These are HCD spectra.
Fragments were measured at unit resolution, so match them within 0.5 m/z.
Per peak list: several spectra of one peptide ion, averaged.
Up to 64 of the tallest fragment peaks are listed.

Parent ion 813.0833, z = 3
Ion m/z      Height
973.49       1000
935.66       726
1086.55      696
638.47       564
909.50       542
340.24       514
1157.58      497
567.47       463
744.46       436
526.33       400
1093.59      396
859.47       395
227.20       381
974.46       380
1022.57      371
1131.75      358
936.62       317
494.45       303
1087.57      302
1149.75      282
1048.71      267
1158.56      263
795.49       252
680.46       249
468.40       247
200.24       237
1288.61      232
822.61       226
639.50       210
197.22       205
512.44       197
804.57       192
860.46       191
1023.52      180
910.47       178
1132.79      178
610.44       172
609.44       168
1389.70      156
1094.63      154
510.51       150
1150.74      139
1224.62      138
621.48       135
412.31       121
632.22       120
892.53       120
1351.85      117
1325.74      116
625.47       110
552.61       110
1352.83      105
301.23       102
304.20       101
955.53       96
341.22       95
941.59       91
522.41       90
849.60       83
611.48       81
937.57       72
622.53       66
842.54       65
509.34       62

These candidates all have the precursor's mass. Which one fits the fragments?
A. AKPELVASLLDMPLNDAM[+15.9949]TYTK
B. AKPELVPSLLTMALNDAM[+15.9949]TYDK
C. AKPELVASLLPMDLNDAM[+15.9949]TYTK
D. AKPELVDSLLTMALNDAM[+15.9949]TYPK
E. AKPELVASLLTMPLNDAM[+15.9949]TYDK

Choice B (AKPELVPSLLTMALNDAM[+15.9949]TYDK). Matched b and y ions: 5 for A, 16 for B, 6 for C, 4 for D and 10 for E.

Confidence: very strong, 99%
Peaks accounted for: y8 = 973.49, b9 = 935.66, y9 = 1086.55, b6 = 638.47, y10 = 1157.58, y6 = 744.46, y4 = 526.33, y7 = 859.47, y8 13C = 974.46, b11-H2O = 1131.75, b9 13C = 936.62, y9 13C = 1087.57, b11 = 1149.75, b10 = 1048.71, y10 13C = 1158.56, b9++ = 468.40, b2 = 200.24, y11 = 1288.61, b8 = 822.61, b6 13C = 639.50, b8-H2O = 804.57, y7 13C = 860.46, b11-H2O 13C = 1132.79, a6 = 610.44, y12 = 1389.70, b11 13C = 1150.74, b6-NH3 = 621.48, b13 = 1351.85, b13 13C = 1352.83, y8-H2O = 955.53, b5-NH3 = 522.41, b6-NH3 13C = 622.53, y7-NH3 = 842.54, y4-NH3 = 509.34